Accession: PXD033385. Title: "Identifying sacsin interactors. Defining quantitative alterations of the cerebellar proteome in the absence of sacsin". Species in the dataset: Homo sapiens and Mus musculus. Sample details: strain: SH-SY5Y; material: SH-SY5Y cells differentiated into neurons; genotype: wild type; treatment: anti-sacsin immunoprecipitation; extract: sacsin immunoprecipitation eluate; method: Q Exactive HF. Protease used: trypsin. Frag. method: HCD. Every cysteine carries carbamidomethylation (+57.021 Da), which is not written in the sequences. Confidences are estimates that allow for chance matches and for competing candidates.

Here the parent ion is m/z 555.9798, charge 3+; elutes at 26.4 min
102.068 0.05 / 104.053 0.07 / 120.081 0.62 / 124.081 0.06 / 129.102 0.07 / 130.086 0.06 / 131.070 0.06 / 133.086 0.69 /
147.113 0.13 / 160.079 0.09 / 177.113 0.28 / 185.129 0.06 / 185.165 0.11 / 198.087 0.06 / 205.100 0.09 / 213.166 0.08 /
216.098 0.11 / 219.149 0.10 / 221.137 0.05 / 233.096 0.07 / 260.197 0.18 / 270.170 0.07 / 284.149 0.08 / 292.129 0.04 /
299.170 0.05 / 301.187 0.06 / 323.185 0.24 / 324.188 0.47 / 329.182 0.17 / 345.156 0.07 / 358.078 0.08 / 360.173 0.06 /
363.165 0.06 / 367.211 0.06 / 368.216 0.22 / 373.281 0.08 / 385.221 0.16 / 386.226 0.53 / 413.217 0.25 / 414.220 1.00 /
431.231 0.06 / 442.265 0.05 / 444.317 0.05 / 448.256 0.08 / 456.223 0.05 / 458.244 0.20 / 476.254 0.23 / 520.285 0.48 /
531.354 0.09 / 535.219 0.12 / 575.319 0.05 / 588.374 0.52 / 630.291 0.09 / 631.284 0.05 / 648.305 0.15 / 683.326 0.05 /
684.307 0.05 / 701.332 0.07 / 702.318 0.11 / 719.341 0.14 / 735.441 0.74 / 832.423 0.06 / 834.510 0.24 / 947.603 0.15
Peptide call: MTSTNLALVFGSALLK [99%]
Mods: none
Chemical formula: C75H128N18O22S
Calculated mass: 1664.9171 Da
Share of listed intensity explained: 41%
Backbone bonds with an ion: 12 of 15
Protein's organism: Homo sapiens
Measured neutral mass: 1664.918 Da
Residues the ladder does not order: M1-T2, S3-N5
Identified fragments:
y1	147.11
y2	260.20
y3	373.28
y4	444.32
y5	531.35
y6	588.37
y7	735.44
y8	834.51
y9	947.60
b2	233.10
b5	535.22
b6	648.31
b7	719.34
b8	832.42
y1-H2O	129.10
y1-NH3	130.09
b6-H2O	630.29
b7-H2O	701.33
b7-NH3	702.32
a2	205.10
a3	292.13
internal GSA-H2O	198.09
internal GSA	216.10
internal NLA	299.17
internal TNL	329.18
internal FGSA	363.17
Imm-M	104.05
Imm-F	120.08